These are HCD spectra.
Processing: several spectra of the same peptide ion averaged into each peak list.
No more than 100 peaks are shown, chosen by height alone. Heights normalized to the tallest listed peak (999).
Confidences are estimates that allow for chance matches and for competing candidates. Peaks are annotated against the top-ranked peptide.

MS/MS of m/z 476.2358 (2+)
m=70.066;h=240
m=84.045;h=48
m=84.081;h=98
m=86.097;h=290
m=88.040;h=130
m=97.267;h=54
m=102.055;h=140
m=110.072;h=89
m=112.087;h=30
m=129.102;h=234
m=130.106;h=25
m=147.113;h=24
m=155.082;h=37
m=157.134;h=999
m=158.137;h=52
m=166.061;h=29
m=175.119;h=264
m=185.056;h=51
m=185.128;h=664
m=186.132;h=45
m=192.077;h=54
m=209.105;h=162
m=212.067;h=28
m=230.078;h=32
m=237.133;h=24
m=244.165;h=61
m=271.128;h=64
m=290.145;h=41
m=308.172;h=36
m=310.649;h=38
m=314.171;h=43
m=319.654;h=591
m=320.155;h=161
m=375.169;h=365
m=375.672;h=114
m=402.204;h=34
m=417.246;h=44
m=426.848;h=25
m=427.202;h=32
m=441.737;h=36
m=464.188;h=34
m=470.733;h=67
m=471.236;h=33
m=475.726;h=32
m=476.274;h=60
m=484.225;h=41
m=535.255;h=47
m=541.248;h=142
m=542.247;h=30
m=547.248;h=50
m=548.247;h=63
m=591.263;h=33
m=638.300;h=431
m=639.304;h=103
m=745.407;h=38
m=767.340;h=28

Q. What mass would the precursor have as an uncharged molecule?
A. Applying (m/z − 1.00728) × 2 yields 950.457 Da.

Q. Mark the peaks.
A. 175.119 (y1); 290.145 (y2); 427.202 (y3); 484.225 (y4); 541.248 (y5); 271.128 (y5(2+)); 638.300 (y6); 319.654 (y6(2+)); 767.340 (y7); 185.128 (b2); 314.171 (b3); 310.649 (y6-18(2+)); 375.169 (y7-18(2+)); 157.134 (a2); 155.082 (internal PG); 464.188 (internal PGGHD); 70.066 (imm P); 84.045 (imm E-18); 86.097 (imm L/I); 88.040 (imm D); 102.055 (imm E); 110.072 (imm H); 112.087 (imm R-17); 158.137 (a2+i); 186.132 (b2+i); 320.155 (y6(2+)+i); 375.672 (y7-18(2+)+i); 542.247 (y5+i); 639.304 (y6+i)

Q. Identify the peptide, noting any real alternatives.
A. ALEPGGHDR
Confidence: 0.99

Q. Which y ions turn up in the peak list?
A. y1, y2, y3, y4, y5, y6 and y7.